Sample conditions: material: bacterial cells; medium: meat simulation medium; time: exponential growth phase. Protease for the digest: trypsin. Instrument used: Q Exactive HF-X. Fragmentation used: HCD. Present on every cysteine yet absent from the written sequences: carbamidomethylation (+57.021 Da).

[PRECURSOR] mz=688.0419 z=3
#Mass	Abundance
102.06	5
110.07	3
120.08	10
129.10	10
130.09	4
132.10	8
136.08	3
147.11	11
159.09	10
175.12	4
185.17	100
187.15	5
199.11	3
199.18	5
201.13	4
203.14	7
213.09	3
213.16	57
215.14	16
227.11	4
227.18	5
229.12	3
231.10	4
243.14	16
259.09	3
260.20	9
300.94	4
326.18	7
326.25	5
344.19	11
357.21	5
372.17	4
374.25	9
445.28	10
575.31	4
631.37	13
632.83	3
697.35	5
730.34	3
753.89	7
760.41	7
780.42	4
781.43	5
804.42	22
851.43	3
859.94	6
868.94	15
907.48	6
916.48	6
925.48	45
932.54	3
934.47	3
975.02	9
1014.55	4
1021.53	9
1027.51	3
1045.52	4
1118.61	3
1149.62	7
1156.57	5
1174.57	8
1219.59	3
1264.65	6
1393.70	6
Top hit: IVLETLEDKNFEWANLK
Posterior probability: 99%
Formula: C95H148N22O29 | Theoretical neutral mass: 2061.0783 Da | Error: +12.4 ppm | Matched intensity: 82% | Bonds covered: 16 of 16 | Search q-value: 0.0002 | Source protein: Ribonuclease J (rnjB, A0A1D2KR52) | Order not fixed by the main ion series: none
Explained peaks:
y_1: 147.11
y_2: 260.20
y_3: 374.25
y_4: 445.28
y_5: 631.37
y_6: 760.41
y_7: 907.48
y_8: 1021.53
y_9: 1149.62
y_9++: 575.31
y_10: 1264.65
y_10++: 632.83
y_11: 1393.70
y_11++: 697.35
y_12++: 753.89
y_13++: 804.42
y_14++: 868.94
y_15++: 925.48
y_16++: 975.02
b_2: 213.16
b_3: 326.25
y_1-H2O: 129.10
y_1-NH3: 130.09
y_3-NH3: 357.21
y_14-H2O++: 859.94
y_15-H2O++: 916.48
a_2: 185.17
TL-CO internal: 187.15
ET-H2O internal: 213.09
TL internal: 215.14
ET internal: 231.10
LE internal: 243.14
LET-H2O internal: 326.18
LET internal: 344.19
WAN internal: 372.17
Imm-E: 102.06
Imm-F: 120.08
Imm-W: 159.09